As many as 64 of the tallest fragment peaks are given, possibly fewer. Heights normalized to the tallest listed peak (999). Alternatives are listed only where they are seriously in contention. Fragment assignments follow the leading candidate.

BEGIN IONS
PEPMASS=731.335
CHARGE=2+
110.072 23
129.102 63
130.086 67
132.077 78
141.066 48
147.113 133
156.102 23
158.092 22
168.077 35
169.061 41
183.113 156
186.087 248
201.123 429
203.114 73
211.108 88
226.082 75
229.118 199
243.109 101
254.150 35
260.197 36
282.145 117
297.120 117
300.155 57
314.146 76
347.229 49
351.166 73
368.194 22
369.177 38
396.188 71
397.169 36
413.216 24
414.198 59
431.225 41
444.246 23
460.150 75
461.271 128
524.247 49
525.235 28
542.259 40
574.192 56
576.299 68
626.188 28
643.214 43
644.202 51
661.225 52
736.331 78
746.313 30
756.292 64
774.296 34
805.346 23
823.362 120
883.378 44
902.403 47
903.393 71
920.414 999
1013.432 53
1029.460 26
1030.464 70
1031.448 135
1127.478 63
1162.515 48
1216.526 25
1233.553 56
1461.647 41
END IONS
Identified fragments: 129.102 = y(1)-H2O+; 130.086 = y(1)-NH3+; 147.113 = y(1)+; 158.092 = int(AN-CO); 186.087 = int(AN); 201.123 = a(2)+; 211.108 = b(2)-H2O+; 229.118 = b(2)+; 243.109 = int(NQ); 260.197 = y(2)+; 282.145 = b(3)-H2O+; 300.155 = b(3)+; 314.146 = int(ANQ); 347.229 = y(3)+; 396.188 = b(4)-H2O+; 397.169 = b(4)-NH3+; 413.216 = int(VANQ); 414.198 = b(4)+; 444.246 = y(4)-NH3+; 460.150 = int(PSC[Carbamidomethyl]D); 461.271 = y(4)+; 524.247 = b(5)-H2O+; 525.235 = b(5)-NH3+; 542.259 = b(5)+; 574.192 = int(PSC[Carbamidomethyl]DN); 576.299 = y(5)+; 661.225 = int(PSC[Carbamidomethyl]DNS); 736.331 = y(6)+; 805.346 = y(7)-H2O+; 823.362 = y(7)+; 902.403 = y(8)-H2O+; 903.393 = y(8)-NH3+; 920.414 = y(8)+; 1030.464 = y(9)-H2O+; 1031.448 = y(9)-NH3+; 1162.515 = y(10)+; 1216.526 = y(11)-NH3+; 1233.553 = y(11)+
Peptide: EVANQPSC[Carbamidomethyl]DNSIK
ID confidence: 0.99
Not ruled out: none close
PTMs: carbamidomethylation on C8
Theoretical neutral mass: 1460.6566 Da
Bonds covered: 11 of 12
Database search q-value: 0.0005
Observed mass: 1460.655 Da

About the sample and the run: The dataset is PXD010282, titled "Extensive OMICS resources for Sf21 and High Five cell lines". Species in the dataset: Spodoptera frugiperda and Trichoplusia ni. Proteins were proteolysed with trypsin. Processing: isotope clusters collapsed and converted to charge 1; other peaks left as measured.